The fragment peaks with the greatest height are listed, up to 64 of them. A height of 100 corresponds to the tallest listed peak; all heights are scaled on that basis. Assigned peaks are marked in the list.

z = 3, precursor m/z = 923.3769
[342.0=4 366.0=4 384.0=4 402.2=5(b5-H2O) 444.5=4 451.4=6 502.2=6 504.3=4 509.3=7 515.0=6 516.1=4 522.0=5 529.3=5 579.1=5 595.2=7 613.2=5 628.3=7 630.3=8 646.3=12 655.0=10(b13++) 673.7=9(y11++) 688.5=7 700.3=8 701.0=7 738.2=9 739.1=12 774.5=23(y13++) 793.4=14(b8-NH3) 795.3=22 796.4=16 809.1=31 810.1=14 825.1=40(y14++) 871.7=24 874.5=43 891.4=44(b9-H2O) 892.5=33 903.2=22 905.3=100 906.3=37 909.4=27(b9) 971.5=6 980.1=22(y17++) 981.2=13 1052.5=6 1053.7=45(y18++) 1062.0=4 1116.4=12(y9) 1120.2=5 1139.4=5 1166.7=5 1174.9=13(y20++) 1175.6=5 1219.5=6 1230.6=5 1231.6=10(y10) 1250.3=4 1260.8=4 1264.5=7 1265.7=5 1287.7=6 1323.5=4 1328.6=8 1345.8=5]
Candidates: {"SSSASNEFVPNTSDNN[Deamidated]NNSNNHNM[Oxidation]R": 0.20, "SSSASNEFVPNTSDN[Deamidated]NNNSNNHNM[Oxidation]R": 0.20, "SSSASNEFVPNTSDNNNNSNNHN[Deamidated]M[Oxidation]R": 0.15, "SSSASNEFVPNTSDNNNN[Deamidated]SNNHNM[Oxidation]R": 0.10}
The site of the modification is ambiguous.
Neutral mass: 2767.109 Da

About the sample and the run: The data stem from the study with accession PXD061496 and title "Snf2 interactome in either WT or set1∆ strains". Sampled organism(s): Saccharomyces cerevisiae. The sample: material: Snf2-GFP affinity purification; extract: GFP nanobody pull-down, in-gel trypsin digest. The digest was prepared with trypsin. Which instrument? Orbitrap Fusion. Fragment masses are of low resolution, good to about 0.5 m/z.